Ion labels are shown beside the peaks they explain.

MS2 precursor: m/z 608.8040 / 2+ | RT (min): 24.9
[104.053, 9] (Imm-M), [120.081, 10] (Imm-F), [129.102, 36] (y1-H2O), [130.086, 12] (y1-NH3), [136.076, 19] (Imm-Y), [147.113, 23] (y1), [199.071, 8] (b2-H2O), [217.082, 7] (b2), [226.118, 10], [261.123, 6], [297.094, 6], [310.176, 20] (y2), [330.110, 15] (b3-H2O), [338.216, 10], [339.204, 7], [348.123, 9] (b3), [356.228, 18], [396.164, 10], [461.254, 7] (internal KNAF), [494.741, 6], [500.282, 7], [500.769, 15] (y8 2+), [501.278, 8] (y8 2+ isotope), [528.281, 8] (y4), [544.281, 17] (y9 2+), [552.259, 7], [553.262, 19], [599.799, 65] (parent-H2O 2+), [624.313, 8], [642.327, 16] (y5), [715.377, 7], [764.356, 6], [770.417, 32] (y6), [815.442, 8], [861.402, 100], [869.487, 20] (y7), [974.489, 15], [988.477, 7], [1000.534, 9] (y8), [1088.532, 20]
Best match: ESMVKNAFYK
Reliability: 0.99
Modifications: none
Formula: C55H85N13O16S
Monoisotopic mass: 1215.5958 Da
Explained intensity: 57%
Backbone bonds with an ion: 8 of 9
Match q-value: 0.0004
Neutral mass: 1215.593 Da
Cleavage: one end was not made by the enzyme
Order taken from the database: A7-F8

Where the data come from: These are HCD spectra acquired on Orbitrap Fusion ETD. No biological sample was used; the peptides were synthesised.